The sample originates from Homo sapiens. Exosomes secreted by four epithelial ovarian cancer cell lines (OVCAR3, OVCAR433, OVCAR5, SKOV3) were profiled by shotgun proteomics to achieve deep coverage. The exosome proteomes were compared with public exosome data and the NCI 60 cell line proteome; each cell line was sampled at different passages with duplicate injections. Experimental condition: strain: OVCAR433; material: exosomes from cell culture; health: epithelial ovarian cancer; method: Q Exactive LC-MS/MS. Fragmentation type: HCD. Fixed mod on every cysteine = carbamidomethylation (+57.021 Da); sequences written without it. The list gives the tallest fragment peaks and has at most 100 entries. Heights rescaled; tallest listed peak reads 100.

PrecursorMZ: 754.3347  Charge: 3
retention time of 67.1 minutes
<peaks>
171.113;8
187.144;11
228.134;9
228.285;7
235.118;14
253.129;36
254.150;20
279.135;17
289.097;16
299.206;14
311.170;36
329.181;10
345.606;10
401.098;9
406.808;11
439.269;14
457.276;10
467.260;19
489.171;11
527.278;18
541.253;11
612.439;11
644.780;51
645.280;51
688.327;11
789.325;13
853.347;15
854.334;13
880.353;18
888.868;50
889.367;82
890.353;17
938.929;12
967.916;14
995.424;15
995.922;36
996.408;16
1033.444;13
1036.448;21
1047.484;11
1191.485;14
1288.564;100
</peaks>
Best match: GTLGGVAECQPGTGQCFCKPH (confidence 0.99)
Chemical formula: C93H145N29O31S3
Calculated monoisotopic mass: 2259.9823 Da
Error: -0.0 ppm
Intensity explained: 73%
Backbone bonds with an ion: 10 of 20
Species: Homo sapiens
Observed mass: 2259.982 Da
Assigned peaks:
253.129 → y2
541.253 → y4
688.327 → y5
1033.444 → y8
1191.485 → y10
1288.564 → y11
644.780 → y11++
853.347 → y14++
888.868 → y15++
995.424 → y18++
329.181 → b4
235.118 → y2-H2O
880.353 → y15-NH3++
254.150 → b3-H2O
311.170 → b4-H2O
467.260 → b6-H2O
995.922 → b19-H2O++
996.408 → b19-NH3++
171.113 → LG internal
228.134 → LGG internal
289.097 → CQ internal
645.280 → y11++ isotope
889.367 → y15++ isotope